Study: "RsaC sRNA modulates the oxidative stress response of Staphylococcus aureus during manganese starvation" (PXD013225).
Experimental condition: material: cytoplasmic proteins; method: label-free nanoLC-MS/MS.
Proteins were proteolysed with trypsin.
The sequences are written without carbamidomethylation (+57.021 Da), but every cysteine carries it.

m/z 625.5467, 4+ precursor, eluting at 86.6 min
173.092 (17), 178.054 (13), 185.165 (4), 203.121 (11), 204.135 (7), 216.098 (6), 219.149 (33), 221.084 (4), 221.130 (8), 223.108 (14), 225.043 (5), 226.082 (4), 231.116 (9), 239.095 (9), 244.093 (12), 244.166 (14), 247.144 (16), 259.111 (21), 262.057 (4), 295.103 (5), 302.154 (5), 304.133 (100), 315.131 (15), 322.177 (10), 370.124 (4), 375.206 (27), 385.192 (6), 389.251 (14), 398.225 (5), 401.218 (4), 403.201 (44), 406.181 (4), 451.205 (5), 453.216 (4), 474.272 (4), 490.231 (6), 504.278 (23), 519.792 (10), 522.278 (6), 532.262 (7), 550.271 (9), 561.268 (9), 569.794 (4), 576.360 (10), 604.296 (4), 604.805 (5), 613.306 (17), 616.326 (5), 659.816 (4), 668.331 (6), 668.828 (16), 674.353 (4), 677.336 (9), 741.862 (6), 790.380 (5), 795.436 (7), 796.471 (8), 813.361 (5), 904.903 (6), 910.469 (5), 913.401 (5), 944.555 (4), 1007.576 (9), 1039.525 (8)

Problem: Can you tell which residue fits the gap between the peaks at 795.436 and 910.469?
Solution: It works out to 115.033, which fits aspartate (D) (residue mass 115.027).

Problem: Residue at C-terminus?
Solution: Lysine, symbol K.

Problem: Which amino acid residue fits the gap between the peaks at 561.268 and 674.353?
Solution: The interval measures 113.085 and matches leucine or isoleucine (L/I), residue mass 113.084.

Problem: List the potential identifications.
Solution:
- FVNEALDNNEQSVEDYKN[Deamidated]GKGK (very high)

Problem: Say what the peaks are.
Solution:
a2: 219.149
y5: 504.278
y11(2+): 613.306
y12-NH3(2+): 668.828
b2: 247.144
int(NEA): 315.131
y4: 389.251
b5: 561.268
y12(2+): 677.336
y9: 1039.525
y7: 795.436
y2: 204.135
b4: 490.231
y16-NH3(2+): 904.903
y13(2+): 741.862
y12-H2O(2+): 668.331
y11-NH3(2+): 604.805
y7(2+): 398.225
y8: 910.469
y14-NH3(2+): 790.380
y16(2+): 913.401
b6: 674.353
y10(2+): 569.794
y11-H2O(2+): 604.296

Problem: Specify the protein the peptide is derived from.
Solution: Aspartyl/glutamyl-tRNA(Asn/Gln) amidotransferase subunit B (gatB, Q9RF06), residues 421 to 442 (other genes whose proteins hold it: 1).

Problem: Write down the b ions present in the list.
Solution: b2, b4, b5 and b6.

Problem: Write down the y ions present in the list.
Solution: y2, y4, y5, y7, y8, y9, y10, y11, y12, y13 and y16.

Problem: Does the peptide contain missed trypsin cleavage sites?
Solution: The missed-cleavage count is 2, with no cut after K17 and K20.